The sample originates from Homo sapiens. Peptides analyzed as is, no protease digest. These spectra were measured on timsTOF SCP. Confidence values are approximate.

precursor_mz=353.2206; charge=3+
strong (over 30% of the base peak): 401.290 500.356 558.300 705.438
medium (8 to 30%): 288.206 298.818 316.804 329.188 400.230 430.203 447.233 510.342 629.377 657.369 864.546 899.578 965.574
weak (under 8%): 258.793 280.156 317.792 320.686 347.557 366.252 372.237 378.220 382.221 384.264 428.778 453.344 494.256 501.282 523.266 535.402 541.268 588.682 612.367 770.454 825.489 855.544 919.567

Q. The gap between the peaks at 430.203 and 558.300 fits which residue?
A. The peaks are 128.097 apart, matching lysine (K) with residue mass 128.095.

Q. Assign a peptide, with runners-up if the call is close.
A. GTRDKVLIR
P(correct): 0.99

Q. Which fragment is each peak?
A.
* 288.206 = y2
* 329.188 = b6++
* 384.264 = y3-NH3
* 400.230 = internal RDK
* 401.290 = y3
* 430.203 = b4
* 500.356 = y4
* 501.282 = internal TRDK
* 541.268 = b5-NH3
* 558.300 = b5
* 629.377 = a6
* 657.369 = b6
* 770.454 = b7
* 899.578 = y7

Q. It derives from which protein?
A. Annexin A2 (ANXA2, P07355), residues 282 to 290 (not unique: other genes encoding it, 1).